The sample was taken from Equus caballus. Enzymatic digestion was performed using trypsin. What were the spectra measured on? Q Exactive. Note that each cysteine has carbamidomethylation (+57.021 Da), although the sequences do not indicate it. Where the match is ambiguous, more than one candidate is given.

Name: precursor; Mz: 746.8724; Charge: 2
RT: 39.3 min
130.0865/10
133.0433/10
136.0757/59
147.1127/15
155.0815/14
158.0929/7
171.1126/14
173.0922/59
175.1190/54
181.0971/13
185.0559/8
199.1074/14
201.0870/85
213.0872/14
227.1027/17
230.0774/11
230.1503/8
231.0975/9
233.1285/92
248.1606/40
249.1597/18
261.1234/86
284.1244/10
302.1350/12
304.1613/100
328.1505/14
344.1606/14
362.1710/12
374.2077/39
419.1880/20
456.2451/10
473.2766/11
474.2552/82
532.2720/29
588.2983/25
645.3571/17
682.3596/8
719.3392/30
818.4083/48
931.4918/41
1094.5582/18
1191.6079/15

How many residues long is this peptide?
The peptide has 13 residues.

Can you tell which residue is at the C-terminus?
K (lysine).

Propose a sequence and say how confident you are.
AETPYIVMNPETK (confidence 0.99)

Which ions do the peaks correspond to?
* 147.1127 = y1
* 248.1606 = y2
* 474.2552 = y4
* 588.2983 = y5
* 719.3392 = y6
* 818.4083 = y7
* 931.4918 = y8
* 1094.5582 = y9
* 1191.6079 = y10
* 201.0870 = b2
* 302.1350 = b3
* 130.0865 = y1-17
* 230.1503 = y2-18
* 456.2451 = y4-18
* 284.1244 = b3-18
* 173.0922 = a2
* 171.1126 = internal TP-28
* 181.0971 = internal TP-18
* 199.1074 = internal TP
* 213.0872 = internal ET-18
* 227.1027 = internal PE
* 231.0975 = internal ET
* 233.1285 = internal PY-28
* 261.1234 = internal PY
* 328.1505 = internal ETP
* 344.1606 = internal TPY-18
* 362.1710 = internal TPY
* 374.2077 = internal PYI
* 473.2766 = internal PYIV
* 136.0757 = immonium Y

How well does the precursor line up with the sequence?
Theoretical m/z = 746.8712, thus error = +1.6 ppm.

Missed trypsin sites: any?
No missed cleavages.